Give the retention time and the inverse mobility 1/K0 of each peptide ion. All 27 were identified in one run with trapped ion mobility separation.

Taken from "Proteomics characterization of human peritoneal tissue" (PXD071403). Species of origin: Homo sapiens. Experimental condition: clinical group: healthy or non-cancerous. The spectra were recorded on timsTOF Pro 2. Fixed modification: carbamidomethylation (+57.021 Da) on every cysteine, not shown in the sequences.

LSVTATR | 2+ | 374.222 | 9.6 min | 0.732
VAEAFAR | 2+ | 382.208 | 11.5 min | 0.725
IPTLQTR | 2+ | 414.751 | 19.1 min | 0.762
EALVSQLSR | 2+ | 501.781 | 27.7 min | 0.827
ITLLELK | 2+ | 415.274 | 54.3 min | 0.792
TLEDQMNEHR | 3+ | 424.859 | 13.7 min | 0.713
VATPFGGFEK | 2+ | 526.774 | 42.3 min | 0.814
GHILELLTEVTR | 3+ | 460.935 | 64.8 min | 0.770
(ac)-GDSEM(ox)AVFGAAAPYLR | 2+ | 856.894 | 72.8 min | 1.188
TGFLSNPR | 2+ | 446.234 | 21.1 min | 0.793
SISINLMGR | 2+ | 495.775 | 46.8 min | 0.816
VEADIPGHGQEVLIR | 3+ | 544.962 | 33.6 min | 0.875
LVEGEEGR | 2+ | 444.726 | 5.5 min | 0.782
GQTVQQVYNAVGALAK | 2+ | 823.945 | 62.2 min | 1.060
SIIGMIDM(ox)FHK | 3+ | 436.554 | 62.8 min | 0.745
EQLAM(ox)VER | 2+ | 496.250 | 11.5 min | 0.828
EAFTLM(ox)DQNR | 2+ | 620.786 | 23.0 min | 0.890
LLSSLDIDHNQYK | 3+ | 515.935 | 35.9 min | 0.774
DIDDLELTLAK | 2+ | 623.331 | 63.2 min | 0.907
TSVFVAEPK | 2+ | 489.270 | 22.7 min | 0.818
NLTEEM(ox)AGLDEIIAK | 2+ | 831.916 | 58.2 min | 1.043
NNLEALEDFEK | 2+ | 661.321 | 52.8 min | 0.942
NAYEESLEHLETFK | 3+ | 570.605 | 56.0 min | 0.855
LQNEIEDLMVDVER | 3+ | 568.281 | 74.0 min | 0.839
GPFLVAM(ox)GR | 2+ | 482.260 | 28.5 min | 0.816
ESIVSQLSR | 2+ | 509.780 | 36.5 min | 0.838
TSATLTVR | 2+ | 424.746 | 11.0 min | 0.761